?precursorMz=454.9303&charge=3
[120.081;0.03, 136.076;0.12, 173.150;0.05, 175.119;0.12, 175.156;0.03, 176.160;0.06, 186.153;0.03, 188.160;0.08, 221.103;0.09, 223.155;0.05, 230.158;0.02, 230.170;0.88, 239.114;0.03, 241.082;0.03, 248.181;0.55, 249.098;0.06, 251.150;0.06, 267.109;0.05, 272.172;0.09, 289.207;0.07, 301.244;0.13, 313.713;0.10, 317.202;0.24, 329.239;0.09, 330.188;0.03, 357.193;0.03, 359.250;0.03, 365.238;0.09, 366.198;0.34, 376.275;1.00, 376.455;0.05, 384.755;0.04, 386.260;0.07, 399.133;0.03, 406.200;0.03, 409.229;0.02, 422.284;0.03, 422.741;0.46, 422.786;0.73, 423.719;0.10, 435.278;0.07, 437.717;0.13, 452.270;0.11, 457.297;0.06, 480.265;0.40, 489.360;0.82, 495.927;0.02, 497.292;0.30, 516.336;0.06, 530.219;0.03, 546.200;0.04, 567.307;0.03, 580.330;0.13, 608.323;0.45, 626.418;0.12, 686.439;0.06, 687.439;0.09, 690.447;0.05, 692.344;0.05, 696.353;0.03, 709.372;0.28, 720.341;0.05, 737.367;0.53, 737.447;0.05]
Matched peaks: y1 +K[+229.1629] at 376.275, y2 +L at 489.360, y3 +H at 626.418, y3^2 at 313.713, b1 +[+229.1629]-S at 317.202, b2 +Y at 480.265, b3 +Q at 608.323, b4 +E at 737.367, b5^2 +H at 437.717, y1-NH3 at 359.250, y4-H2O at 737.447, b4-NH3 at 720.341, a1 at 289.207, a2 at 452.270, a3 at 580.330, a4 at 709.372, int. HL-CO at 223.155, int. EH-CO at 239.114, int. EH-H2O at 249.098, int. HL at 251.150, int. EH at 267.109, immonium Y at 136.076, cleaved tag at 230.170
Best match: [+229.1629]-SYQEHLK[+229.1629] (prob. 99%)
Monoisotopic mass: 1361.7709 Da
Mass error: -1.3 ppm
Explained intensity: 57%
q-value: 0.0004
Protein match: Guanylate-binding protein 1 (GBP1, P32455)
Location: 523-529
Protein's organism: Homo sapiens
Precursor neutral mass: 1361.769 Da
Order taken from the database: none

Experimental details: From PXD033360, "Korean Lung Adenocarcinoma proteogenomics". The sample was taken from Homo sapiens. Conditions of this sample: material: lung tissue; clinical group: never-smoker lung adenocarcinoma without EGFR or ALK alteration; extract: tryptic peptides, high-pH reversed-phase fraction, global proteome; fraction: 20. The enzyme used for digestion was trypsin. How were the spectra acquired? On Q Exactive, using HCD.